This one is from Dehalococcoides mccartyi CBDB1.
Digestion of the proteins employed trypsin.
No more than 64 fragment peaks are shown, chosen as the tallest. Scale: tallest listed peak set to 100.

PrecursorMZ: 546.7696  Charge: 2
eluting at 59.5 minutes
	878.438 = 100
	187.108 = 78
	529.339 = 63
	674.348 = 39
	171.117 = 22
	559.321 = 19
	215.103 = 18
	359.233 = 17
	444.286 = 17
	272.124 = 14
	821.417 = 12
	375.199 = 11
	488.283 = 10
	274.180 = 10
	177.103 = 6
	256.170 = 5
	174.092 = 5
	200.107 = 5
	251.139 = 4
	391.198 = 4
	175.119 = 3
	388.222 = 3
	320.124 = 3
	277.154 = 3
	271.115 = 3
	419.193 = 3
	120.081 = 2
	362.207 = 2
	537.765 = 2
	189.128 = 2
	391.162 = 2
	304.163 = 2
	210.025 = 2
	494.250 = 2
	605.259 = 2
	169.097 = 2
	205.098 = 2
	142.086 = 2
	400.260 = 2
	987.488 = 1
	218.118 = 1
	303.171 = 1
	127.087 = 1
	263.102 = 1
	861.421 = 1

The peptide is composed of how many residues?
10 amino acid residues.

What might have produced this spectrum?
DVGFDAIAER
Posterior probability: 0.99

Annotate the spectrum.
[(175.119, "y1"), (304.163, "y2"), (375.199, "y3"), (488.283, "y4"), (559.321, "y5"), (674.348, "y6"), (821.417, "y7"), (878.438, "y8"), (215.103, "b2"), (272.124, "b3"), (419.193, "b4"), (605.259, "b6"), (187.108, "a2"), (391.198, "a4"), (537.765, "precursor-H2O++"), (177.103, "int GF-CO"), (205.098, "int GF"), (263.102, "int FD"), (320.124, "int GFD"), (391.162, "int GFDA"), (120.081, "Imm-F")]

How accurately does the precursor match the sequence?
Theoretical m/z = 546.7696, thus error = -0.1 ppm.

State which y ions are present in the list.
y1, y2, y3, y4, y5, y6, y7 and y8.

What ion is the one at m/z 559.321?
m/z 559.321 represents y5, namely the last 5 residues (AIAER), charge 1+.

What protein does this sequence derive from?
Transcriptional regulator, AsnC family (cbdbA1291, A0A916KMZ0), residues 74 to 83.